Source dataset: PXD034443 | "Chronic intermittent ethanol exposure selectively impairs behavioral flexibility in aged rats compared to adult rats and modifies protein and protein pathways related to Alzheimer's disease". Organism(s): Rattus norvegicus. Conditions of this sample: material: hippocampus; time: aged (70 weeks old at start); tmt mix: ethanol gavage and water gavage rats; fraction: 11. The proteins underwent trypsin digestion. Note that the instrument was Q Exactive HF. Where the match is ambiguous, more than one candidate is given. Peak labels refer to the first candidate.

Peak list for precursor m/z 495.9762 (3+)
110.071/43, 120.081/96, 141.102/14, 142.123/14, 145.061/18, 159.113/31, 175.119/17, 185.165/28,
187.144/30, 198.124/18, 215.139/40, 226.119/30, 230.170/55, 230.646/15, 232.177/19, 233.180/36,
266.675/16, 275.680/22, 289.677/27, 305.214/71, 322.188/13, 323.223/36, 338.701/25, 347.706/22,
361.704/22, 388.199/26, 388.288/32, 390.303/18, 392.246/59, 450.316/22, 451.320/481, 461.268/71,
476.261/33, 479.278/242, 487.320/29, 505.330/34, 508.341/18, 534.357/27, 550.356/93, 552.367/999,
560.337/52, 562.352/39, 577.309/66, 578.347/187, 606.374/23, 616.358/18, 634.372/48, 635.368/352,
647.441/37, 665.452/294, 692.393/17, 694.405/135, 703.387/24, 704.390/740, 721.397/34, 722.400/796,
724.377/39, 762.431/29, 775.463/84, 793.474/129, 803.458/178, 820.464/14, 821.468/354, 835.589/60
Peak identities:
451.320  y1
552.367  y2
665.452  y3
392.246  b1
479.278  b2
578.347  b3
635.368  b4
722.400  b5
821.468  b6
534.357  y2-H2O
647.441  y3-H2O
461.268  b2-H2O
560.337  b3-H2O
704.390  b5-H2O
803.458  b6-H2O
550.356  a3
694.405  a5
793.474  a6
145.061  int(GS)
187.144  int(IT-CO)
215.139  int(IT)
305.214  tag ion
Leading candidate: [TMTpro]-SSVGSVITK[TMTpro]
Conf.: very high, 99%
Observed mass: 1484.907 Da; Order not fixed by the main ion series: none